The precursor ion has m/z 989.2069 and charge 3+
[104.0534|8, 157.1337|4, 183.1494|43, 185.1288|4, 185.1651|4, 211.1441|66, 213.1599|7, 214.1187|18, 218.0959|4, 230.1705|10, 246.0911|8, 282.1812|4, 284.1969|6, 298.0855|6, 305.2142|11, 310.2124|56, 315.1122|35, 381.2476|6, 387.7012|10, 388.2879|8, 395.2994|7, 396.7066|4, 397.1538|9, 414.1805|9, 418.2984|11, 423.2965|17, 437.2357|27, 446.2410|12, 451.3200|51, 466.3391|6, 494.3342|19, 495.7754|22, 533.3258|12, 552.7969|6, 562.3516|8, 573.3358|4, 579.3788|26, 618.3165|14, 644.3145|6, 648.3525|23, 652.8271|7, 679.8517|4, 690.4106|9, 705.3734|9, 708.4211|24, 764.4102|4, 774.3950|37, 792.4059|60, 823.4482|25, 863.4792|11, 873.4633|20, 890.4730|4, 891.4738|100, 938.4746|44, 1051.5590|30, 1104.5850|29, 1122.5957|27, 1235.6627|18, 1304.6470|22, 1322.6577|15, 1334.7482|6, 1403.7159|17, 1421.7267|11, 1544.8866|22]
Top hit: [+304.2071]-LDDGSVVNMSVPIVLAIDDEQK[+304.2071] [firm]
PTMs: a TMTpro tag on the N-terminus and a TMTpro tag on K22; Theoretical neutral mass: 2964.5975 Da; Explained intensity: 80%; Bond coverage: 17 of 21; Protein match: ATP sulfurylase 1, chloroplastic (APS1, Q9LIK9); Protein positions: 122-143; Taxon: Arabidopsis thaliana; Precursor neutral mass: 2964.599 Da
Assigned peaks: 104.0534: M immonium, 157.1337: internal LA-CO, 183.1494: internal PI-CO, 185.1288: internal LA, 185.1651: internal IV-CO, 211.1441: internal PI, 213.1599: internal IV, 214.1187: internal VN, 218.0959: internal NM-CO, 246.0911: internal NM, 284.1969: internal VLA, 305.2142: intact tag, 310.2124: internal VPI, 418.2984: b1, 423.2965: internal PIVL, 451.3200: y1, 494.3342: internal PIVLA, 533.3258: b2, 552.7969: y7-H2O 2+, 562.3516: y2-NH3, 579.3788: y2, 648.3525: b3, 690.4106: y3-H2O, 705.3734: b4, 708.4211: y3, 764.4102: a5, 774.3950: b5-H2O, 792.4059: b5, 823.4482: y4, 863.4792: a6, 873.4633: b6-H2O, 891.4738: b6, 938.4746: y5, 1051.5590: y6, 1104.5850: b8, 1122.5957: y7, 1304.6470: b10-H2O, 1322.6577: b10, 1334.7482: y9, 1403.7159: b11-H2O, 1421.7267: b11, 1544.8866: y11

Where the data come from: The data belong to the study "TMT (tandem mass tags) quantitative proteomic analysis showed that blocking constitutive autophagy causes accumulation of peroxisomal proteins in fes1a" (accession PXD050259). Species of origin: Arabidopsis thaliana. Digestion enzyme: trypsin. Acquired on Q Exactive HF with HCD.